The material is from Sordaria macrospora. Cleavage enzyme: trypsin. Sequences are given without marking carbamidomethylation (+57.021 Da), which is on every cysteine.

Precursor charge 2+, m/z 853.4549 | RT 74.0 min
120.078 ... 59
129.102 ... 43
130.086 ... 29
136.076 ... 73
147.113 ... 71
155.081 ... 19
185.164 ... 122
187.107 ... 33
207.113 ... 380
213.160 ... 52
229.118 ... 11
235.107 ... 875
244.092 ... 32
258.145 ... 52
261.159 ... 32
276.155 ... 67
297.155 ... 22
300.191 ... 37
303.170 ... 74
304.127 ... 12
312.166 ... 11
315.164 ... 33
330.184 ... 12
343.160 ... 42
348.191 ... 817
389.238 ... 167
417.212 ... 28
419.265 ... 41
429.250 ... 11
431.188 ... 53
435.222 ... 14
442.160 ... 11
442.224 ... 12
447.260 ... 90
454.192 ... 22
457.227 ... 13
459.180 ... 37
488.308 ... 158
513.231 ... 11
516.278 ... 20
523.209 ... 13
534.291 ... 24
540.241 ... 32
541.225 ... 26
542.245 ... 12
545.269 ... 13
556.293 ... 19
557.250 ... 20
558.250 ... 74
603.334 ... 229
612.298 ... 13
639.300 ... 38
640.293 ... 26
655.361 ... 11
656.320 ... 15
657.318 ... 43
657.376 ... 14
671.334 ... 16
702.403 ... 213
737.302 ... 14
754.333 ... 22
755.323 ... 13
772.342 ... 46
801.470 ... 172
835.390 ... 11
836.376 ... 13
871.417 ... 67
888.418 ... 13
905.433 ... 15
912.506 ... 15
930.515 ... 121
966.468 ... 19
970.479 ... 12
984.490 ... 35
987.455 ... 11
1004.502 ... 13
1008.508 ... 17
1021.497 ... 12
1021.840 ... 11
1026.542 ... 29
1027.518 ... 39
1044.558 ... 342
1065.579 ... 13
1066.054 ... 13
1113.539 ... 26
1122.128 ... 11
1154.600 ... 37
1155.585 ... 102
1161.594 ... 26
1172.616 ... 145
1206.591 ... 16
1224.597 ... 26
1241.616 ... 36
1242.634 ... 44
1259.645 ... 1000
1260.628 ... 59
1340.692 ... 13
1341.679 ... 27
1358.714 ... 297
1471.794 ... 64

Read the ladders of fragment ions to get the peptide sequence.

For the precursor at m/z 853.4549 in charge state 2+, the neutral mass is 1704.895 Da.

y ladder, starting at 19.018 for water plus a proton, read from the C-terminus:
y1 147.113: +128.095 = K
y2 276.155: +129.042 = E
y3 389.238: +113.083 = L/I
y4 488.308: +99.070 = V
y5 603.334: +115.026 = D
y6 702.403: +99.069 = V
y7 801.470: +99.067 = V
y8 930.515: +129.045 = E
y9 1044.558: +114.043 = N
y10 1172.616: +128.058 = Q
y11 1259.645: +87.029 = S
y12 1358.714: +99.069 = V
y13 1471.794: +113.080 = L/I
From the final y ion to the full peptide (MH+): 234.11 = a gap that fits A + Y, or F + S, or H + P (order open)

The b series is read from the N-terminus and starts from a proton (1.007):
b2 235.107: +234.100 = a gap that fits A + Y, or F + S, or H + P (order open)
b3 348.191: +113.084 = L/I
b4 447.260: +99.069 = V
b5 534.291: +87.031 = S
b(n) 905.433: +371.142 = residues left unassigned
b(n) 1004.502: +99.069 = V

Result: [gap 234.100]LVSQNEVVDVLEK, incomplete where a mass is shown. Each L may be isoleucine.

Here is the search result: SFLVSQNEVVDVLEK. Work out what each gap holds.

SF accounts for the 234.100 gap (calc. 234.100).
The whole peptide comes to 1704.893 Da, against 1704.895 measured.

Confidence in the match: 0.99
Peak labels:
m/z 147.113: y1
m/z 276.155: y2
m/z 389.238: y3
m/z 488.308: y4
m/z 603.334: y5
m/z 702.403: y6
m/z 801.470: y7
m/z 930.515: y8
m/z 1044.558: y9
m/z 1172.616: y10
m/z 1259.645: y11
m/z 1358.714: y12
m/z 1471.794: y13
m/z 235.107: b2
m/z 348.191: b3
m/z 447.260: b4
m/z 534.291: b5
m/z 905.433: b8
m/z 1004.502: b9
m/z 129.102: y1-H2O
m/z 130.086: y1-NH3
m/z 258.145: y2-H2O
m/z 912.506: y8-H2O
m/z 1026.542: y9-H2O
m/z 1154.600: y10-H2O
m/z 1155.585: y10-NH3
m/z 1340.692: y12-H2O
m/z 1341.679: y12-NH3
m/z 330.184: b3-H2O
m/z 429.250: b4-H2O
m/z 516.278: b5-H2O
m/z 207.113: a2
m/z 419.265: a4
m/z 185.164: internal-LV-CO
m/z 187.107: internal-VS
m/z 213.160: internal-LV
m/z 229.118: internal-EV
m/z 244.092: internal-NE
m/z 261.159: internal-FL
m/z 297.155: internal-VSQ-H2O
m/z 300.191: internal-LVS
m/z 315.164: internal-VSQ
m/z 343.160: internal-NEV
m/z 457.227: internal-DVLE
m/z 459.180: internal-SQNE